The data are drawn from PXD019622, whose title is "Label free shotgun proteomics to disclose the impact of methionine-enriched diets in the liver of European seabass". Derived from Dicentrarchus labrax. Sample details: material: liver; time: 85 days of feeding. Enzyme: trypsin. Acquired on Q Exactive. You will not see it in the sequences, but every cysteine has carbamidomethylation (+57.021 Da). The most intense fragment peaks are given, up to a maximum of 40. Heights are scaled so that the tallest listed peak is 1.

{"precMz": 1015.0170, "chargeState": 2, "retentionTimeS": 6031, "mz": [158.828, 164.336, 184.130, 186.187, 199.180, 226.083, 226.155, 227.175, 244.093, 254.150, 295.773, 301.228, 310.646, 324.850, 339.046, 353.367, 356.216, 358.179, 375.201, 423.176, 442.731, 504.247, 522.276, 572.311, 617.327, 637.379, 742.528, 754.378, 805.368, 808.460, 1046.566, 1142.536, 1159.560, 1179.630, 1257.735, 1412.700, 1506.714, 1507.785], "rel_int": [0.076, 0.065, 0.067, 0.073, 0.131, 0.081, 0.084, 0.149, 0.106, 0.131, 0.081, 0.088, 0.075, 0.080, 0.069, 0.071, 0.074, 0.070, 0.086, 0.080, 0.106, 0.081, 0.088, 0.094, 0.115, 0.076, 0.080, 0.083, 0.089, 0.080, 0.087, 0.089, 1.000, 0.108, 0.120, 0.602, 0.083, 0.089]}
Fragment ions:
  805.368 y7
  1159.560 y11
  1412.700 y14
  227.175 b2
  356.216 b3
  617.327 b5
  1142.536 y11-NH3
  754.378 b7-NH3
  199.180 a2
  226.083 int(EN-H2O)
  244.093 int(EN)
  254.150 int(PGV)
  504.247 int(LENF)
Proposed peptide: LLENFPGVPSGIQEENGTK
How sure: fairly confident, 90%
PTMs: none
Calculated mass: 2028.0164 Da
Mass error: +1.5 ppm
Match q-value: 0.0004
Protein: dihydrofolate reductase (LOC127353088, A0A8C4I103)
Position in protein: 171-189
Order not shown by the fragments: N4-F5, P6-V8, P9-I12, Q13-K19